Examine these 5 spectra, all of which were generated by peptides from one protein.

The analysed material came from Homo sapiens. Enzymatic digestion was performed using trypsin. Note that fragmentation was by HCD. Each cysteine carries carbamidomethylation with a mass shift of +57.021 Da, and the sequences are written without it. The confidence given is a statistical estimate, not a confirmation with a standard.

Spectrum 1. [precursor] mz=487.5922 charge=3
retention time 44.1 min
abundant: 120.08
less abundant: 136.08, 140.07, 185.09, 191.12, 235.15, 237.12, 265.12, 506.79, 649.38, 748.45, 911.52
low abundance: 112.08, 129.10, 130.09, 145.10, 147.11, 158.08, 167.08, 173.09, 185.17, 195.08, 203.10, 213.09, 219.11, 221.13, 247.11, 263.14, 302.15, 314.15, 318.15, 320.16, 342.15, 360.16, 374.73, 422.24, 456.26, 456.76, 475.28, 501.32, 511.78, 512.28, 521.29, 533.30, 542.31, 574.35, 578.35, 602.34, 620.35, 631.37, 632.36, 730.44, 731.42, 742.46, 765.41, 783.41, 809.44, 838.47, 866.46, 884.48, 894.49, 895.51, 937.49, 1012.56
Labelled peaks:
ion	m/z
y(1) +K	147.11
y(3) +FQ	422.24
y(4) +R	578.35
y(5) +A	649.38
y(6) +V	748.45
y(6)++	374.73
y(7) +Y	911.52
y(7)++	456.26
y(8) +T	1012.56
y(8)++	506.79
y(9)++ +A	542.31
y(1)-H2O	129.10
y(1)-NH3	130.09
y(5)-NH3	632.36
y(6)-NH3	731.42
y(7)-NH3	894.49
y(9)-H2O++	533.30
b(2)-H2O	213.09
b(3)-H2O	360.16
a(2)	203.10
AT-CO internal	145.10
AT internal	173.09
FA-CO internal	191.12
FA internal	219.11
YV-CO internal	235.15
TY-CO internal	237.12
TY-H2O internal	247.11
YV internal	263.14
TY internal	265.12
TFA-H2O internal	302.15
TFA internal	320.16
imm(F)	120.08
imm(Y)	136.08
y(7)++ M+1	456.76
Call: ETFATYVARFQK
Confidence: 99%
Other candidates: none

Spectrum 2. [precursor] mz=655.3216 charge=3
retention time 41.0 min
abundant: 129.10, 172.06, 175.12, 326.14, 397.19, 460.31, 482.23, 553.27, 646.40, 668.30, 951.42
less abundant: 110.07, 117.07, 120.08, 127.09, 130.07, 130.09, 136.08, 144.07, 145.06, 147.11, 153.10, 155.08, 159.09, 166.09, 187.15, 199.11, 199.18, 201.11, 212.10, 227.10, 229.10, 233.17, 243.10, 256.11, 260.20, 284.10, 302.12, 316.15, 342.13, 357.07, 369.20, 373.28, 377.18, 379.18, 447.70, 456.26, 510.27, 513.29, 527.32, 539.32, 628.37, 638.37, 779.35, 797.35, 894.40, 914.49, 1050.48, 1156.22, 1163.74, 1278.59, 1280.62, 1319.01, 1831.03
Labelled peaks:
ion	m/z
y(1) +R	175.12
y(4) +GSY	482.23
y(5) +A	553.27
y(6) +D	668.30
y(7) +E	797.35
y(8) +P	894.40
y(8)++	447.70
y(9) +G	951.42
y(10) +V	1050.48
y(12) +PM	1278.59
b(1) +[Acetyl]-E	172.06
b(2) +A	243.10
y(7)-H2O	779.35
b(3)-H2O	326.14
a(1)	144.07
a(3)	316.15
GS-CO internal	117.07
GP-CO internal	127.09
GS internal	145.06
GP internal	155.08
PE-CO internal	199.11
PM-CO internal	201.11
PE internal	227.10
PM internal	229.10
PED internal	342.13
KPMV internal	456.26
imm(Y)	136.08
Call: [Acetyl]-EATLTKPMVGPEDAGSYR
Confidence: 99%
Other candidates: none

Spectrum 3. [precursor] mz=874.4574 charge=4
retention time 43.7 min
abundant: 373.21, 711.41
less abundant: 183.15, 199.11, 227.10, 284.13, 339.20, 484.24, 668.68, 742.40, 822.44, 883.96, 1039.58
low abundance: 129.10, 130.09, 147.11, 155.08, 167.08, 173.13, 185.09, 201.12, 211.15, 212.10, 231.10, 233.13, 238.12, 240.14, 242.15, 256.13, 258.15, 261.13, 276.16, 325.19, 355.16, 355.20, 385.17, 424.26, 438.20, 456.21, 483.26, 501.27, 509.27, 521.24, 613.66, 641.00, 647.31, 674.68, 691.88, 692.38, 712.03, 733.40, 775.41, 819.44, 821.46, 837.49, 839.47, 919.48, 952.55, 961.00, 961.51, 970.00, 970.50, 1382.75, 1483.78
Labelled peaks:
ion	m/z
y(1) +K	147.11
y(2) +E	276.16
y(3) +P	373.21
y(4) +Q	501.27
y(6) +PL	711.41
y(7) +Q	839.47
y(8) +L	952.55
y(9) +S	1039.58
b(2) +M[Oxidation]I	261.13
b(5) +KEE	647.31
b(6) +K	775.41
b(12)	1382.75
b(12)++	691.88
b(13) +T	1483.78
b(13)++	742.40
b(15)++ +PG	819.44
b(16)++ +E	883.96
b(17)++ +A	919.48
b(18)++ +T	970.00
y(1)-H2O	129.10
y(1)-NH3	130.09
y(2)-H2O	258.15
y(3)-H2O	355.20
y(4)-H2O	483.26
y(4)-NH3	484.24
y(7)-H2O	821.46
y(7)-NH3	822.44
b(13)-H2O++	733.40
b(18)-H2O++	961.00
a(2)	233.13
PG internal	155.08
PS-H2O internal	167.08
VT-CO internal	173.13
PL-CO internal	183.15
PS internal	185.09
TP internal	199.11
VT internal	201.12
PL internal	211.15
PN internal	212.10
PE internal	227.10
TE internal	231.10
TPG-H2O internal	238.12
LQ internal	242.15
TPG internal	256.13
PGE internal	284.13
PNI internal	325.19
LQP internal	339.20
QPE internal	355.16
TPGE internal	385.17
PNIV internal	424.26
PGEAT internal	456.21
PSPNI internal	509.27
b(12)++ M+1	692.38
b(18)-H2O++ M+1	961.51
b(18)++ M+1	970.50
Call: M[Oxidation]IKEEKPSPNIVTPGEATTESSISLQPLQPEK
Confidence: 99%
Other candidates: none

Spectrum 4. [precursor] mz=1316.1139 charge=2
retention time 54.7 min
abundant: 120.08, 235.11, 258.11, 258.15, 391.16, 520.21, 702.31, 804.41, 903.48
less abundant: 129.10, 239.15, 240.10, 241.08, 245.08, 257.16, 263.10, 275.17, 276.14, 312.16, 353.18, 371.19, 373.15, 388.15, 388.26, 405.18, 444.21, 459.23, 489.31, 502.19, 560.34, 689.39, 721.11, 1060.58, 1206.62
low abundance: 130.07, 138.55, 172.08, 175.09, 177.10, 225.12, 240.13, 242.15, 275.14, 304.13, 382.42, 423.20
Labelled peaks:
ion	m/z
y(2) +QK	275.17
y(3) +L	388.26
y(4) +T	489.31
y(5) +A	560.34
y(6) +E	689.39
y(7) +D	804.41
y(8) +V	903.48
y(11) +M[Oxidation]GV	1206.62
b(2) +DF	263.10
b(3) +Q	391.16
b(4) +E	520.21
y(1)-H2O	129.10
y(2)-H2O	257.16
y(2)-NH3	258.15
b(3)-H2O	373.15
b(4)-H2O	502.19
b(6)-H2O	702.31
a(2)	235.11
QE-H2O internal	240.10
LQ internal	242.15
ED internal	245.08
QE internal	258.11
FQ internal	276.14
M[Oxidation]GV internal	304.13
QEL internal	371.19
FQE internal	405.18
SLNE internal	444.21
imm(F)	120.08
Call: DFQELSLNEDAYM[Oxidation]GVVDEATLQK
Confidence: 99%
Other candidates: none

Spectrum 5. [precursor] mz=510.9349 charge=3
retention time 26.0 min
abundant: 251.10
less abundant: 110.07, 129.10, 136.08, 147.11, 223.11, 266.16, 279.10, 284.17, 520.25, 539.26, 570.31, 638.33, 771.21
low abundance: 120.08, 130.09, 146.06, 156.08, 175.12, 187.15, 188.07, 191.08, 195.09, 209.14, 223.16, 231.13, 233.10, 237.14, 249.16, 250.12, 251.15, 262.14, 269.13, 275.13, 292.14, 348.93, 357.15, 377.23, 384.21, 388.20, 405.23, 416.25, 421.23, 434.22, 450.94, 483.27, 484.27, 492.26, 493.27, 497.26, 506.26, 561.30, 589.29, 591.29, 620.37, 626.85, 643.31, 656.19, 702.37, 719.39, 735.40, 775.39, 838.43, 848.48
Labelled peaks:
ion	m/z
y(1) +K	147.11
y(2) +H	284.17
y(3) +H	421.23
y(5) +AK	620.37
y(6) +D	735.40
y(7) +L	848.48
y(8)++ +H	493.27
y(10)++ +PG	570.31
y(11)++ +L	626.85
b(2) +DY	279.10
y(1)-H2O	129.10
y(1)-NH3	130.09
y(2)-H2O	266.16
y(8)-H2O++	484.27
y(10)-H2O++	561.30
a(2)	251.10
GH internal	195.09
HL-CO internal	223.16
HL internal	251.15
HH internal	275.13
PGH internal	292.14
LPGH internal	405.23
PGHLD internal	520.25
PGHLDA internal	591.29
imm(H)	110.07
imm(Y)	136.08
Call: DYLPGHLDAKHHK
Confidence: 99%
Other candidates: none

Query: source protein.
Izumo sperm-egg fusion protein 1 (IZUMO1, Q8IYV9).

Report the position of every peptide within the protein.
DYLPGHLDAKHHK (39-51), DFQELSLNEDAYMGVVDEATLQK (63-85), ETFATYVARFQK (120-131), EATLTKPMVGPEDAGSYR (215-232), MIKEEKPSPNIVTPGEATTESSISLQPLQPEK (256-287).

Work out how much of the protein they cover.
Of the 350 residues in the protein, the peptides cover 98, or 28%.